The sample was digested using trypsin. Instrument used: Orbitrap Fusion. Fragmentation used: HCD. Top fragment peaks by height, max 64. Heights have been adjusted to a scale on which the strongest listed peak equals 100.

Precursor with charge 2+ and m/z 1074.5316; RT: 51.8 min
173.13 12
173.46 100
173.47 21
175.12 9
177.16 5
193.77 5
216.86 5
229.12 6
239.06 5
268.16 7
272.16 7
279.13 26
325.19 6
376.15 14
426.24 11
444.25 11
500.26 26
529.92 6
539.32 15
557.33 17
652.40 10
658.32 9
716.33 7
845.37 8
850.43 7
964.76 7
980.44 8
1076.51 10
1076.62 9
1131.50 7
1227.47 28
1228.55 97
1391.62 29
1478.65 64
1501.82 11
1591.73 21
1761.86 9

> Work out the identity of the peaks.
175.12 -> y1 | 500.26 -> y4 | 716.33 -> y6 | 845.37 -> y7 | 1131.50 -> y10 | 1228.55 -> y11 | 1391.62 -> y12 | 1478.65 -> y13 | 1591.73 -> y14 | 444.25 -> b5 | 557.33 -> b6 | 268.16 -> b3-H2O | 426.24 -> b5-H2O | 539.32 -> b6-H2O | 652.40 -> b7-H2O | 272.16 -> int(LTG)

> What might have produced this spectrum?
ATLTGLISYPANTESEPNNR
Conf.: 0.99
Close rivals: none